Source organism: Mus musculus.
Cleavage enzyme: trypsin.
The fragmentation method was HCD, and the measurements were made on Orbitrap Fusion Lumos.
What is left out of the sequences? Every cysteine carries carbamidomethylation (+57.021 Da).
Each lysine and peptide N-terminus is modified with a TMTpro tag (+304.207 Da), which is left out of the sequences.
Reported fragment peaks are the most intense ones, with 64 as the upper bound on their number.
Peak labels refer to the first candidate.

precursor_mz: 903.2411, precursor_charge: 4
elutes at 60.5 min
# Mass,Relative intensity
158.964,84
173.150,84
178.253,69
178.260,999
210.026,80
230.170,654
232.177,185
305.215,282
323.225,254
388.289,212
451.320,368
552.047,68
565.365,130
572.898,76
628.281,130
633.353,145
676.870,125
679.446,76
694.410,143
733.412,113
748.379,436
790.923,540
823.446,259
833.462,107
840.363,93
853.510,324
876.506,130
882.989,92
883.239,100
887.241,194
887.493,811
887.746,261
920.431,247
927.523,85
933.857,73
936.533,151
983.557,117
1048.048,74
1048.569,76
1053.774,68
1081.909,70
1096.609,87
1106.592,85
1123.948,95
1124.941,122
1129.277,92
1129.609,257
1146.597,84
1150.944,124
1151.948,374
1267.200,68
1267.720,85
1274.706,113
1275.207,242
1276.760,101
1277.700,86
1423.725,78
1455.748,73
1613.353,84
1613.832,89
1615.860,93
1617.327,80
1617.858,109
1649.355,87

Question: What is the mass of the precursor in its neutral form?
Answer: With 1.00728 as the proton mass, (m/z − 1.00728) × 4 = 3608.935 Da.

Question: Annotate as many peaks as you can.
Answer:
451.320  y1
565.365  y2
694.410  y3
823.446  y4
936.533  y5
1129.609  y14(2+)
633.353  b4
748.379  b5
920.431  b7
676.870  b8(2+)
733.412  b9(2+)
790.923  b10(2+)
1048.048  b15(2+)
1615.860  y21-18(2+)
887.241  prec-64(4+)
305.215  intact tag

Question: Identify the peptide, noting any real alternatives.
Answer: GAAEDGDKLDIGNTEM(+15.99)KLEENK - 99%

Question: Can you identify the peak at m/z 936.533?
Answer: Identity of m/z 936.533: y5 - the last 5 residues (LEENK), charge 1+.